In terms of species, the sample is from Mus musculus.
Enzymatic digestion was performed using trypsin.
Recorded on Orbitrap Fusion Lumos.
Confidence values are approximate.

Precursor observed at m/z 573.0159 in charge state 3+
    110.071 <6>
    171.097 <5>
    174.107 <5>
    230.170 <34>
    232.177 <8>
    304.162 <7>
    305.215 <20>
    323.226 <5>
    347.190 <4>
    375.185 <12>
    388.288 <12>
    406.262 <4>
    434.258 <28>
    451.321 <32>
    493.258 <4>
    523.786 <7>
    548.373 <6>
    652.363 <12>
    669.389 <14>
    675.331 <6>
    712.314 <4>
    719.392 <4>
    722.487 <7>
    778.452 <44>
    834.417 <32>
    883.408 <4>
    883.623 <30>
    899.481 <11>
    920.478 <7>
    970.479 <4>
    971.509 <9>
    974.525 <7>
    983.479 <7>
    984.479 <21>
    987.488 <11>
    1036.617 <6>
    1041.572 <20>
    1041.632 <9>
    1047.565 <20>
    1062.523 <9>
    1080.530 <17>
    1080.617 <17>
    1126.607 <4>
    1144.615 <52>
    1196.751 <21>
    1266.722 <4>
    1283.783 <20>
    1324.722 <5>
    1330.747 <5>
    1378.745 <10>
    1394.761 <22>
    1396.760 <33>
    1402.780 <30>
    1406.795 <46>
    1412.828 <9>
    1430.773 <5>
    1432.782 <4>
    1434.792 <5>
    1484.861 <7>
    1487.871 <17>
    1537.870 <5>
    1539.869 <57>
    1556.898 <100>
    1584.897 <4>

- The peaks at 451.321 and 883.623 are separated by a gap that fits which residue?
  A gap of 432.302 fits lysine (K) with a TMTpro tag, residue mass 432.302.

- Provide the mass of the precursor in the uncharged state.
  The value is 1716.026 Da, the product of (m/z − 1.00728) and 3.

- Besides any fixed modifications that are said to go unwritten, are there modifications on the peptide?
  Yes, this peptide carries a TMTpro tag on the N-terminus, a TMTpro tag on K6 and a TMTpro tag on K7.

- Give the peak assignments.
  * 305.22 = cleaved tag
* 406.26 = a1+
* 434.26 = b1+
* 451.32 = y1+
* 719.39 = b4+
* 834.42 = b5+
* 883.62 = y2+
* 1196.75 = y5+
* 1266.72 = b6+
* 1283.78 = y6+

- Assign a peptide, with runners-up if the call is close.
  (+304.21)-ESPTDK(+304.21)K(+304.21) - 95%

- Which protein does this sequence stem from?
  Rho guanine nucleotide exchange factor 12 (Arhgef12, Q8R4H2), residues 27 to 33.

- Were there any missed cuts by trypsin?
  missed=1; after K6.